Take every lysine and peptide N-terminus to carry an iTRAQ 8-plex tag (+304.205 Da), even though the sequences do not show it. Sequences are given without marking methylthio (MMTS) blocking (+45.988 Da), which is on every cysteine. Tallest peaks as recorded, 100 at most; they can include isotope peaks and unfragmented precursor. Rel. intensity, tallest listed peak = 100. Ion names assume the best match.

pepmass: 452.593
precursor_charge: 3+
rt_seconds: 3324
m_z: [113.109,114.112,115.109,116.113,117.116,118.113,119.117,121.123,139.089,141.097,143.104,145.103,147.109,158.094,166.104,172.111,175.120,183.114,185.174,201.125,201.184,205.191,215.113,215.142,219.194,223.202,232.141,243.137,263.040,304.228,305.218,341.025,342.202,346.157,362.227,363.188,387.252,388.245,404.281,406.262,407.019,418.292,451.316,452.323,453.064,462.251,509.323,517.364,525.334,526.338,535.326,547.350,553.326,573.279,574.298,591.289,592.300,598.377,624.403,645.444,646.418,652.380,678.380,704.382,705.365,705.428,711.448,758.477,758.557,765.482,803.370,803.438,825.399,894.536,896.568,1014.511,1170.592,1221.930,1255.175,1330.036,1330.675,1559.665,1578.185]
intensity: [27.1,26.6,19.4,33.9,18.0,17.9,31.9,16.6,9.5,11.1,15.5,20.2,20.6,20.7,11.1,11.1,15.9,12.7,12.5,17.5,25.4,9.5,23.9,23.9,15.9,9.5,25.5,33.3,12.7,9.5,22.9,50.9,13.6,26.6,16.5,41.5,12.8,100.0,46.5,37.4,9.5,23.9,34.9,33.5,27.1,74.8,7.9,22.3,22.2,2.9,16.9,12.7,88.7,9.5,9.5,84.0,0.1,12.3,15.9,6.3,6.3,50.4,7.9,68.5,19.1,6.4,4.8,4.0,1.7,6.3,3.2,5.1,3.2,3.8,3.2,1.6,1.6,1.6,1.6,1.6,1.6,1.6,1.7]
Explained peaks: y1 at 175.120, y2 at 232.141, y3 at 363.188, y4 at 462.251, y5 at 591.289, y6 at 704.382, y7 at 803.438, b1 at 406.262, b2 at 553.326, b4 at 765.482, b5 at 894.536, y1-NH3 at 158.094, y2-NH3 at 215.113, y3-NH3 at 346.157, y5-H2O at 573.279, b2-H2O at 535.326, a2 at 525.334, a3 at 624.403, internal-VLE at 342.202, reporter ion at 113.109, reporter ion at 114.112, reporter ion at 115.109, reporter ion at 116.113, reporter ion at 117.116, reporter ion at 118.113, reporter ion at 119.117, a2 M+1 at 526.338
Ranking:
* TFVLEVMGR 0.99
Modified residues: only the fixed ones; Monoisotopic mass: 1354.7586 Da; Neutral mass: 1354.757 Da

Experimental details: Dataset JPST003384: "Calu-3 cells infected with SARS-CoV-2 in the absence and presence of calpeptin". Source organism: Homo sapiens. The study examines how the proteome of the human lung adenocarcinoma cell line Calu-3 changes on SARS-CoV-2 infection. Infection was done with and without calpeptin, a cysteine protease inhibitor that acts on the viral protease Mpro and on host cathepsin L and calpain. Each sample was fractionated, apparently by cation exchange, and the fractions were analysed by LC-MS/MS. Experimental condition: strain: Calu-3; material: cells. Proteins were proteolysed with trypsin. Data were collected on TripleTOF 5600.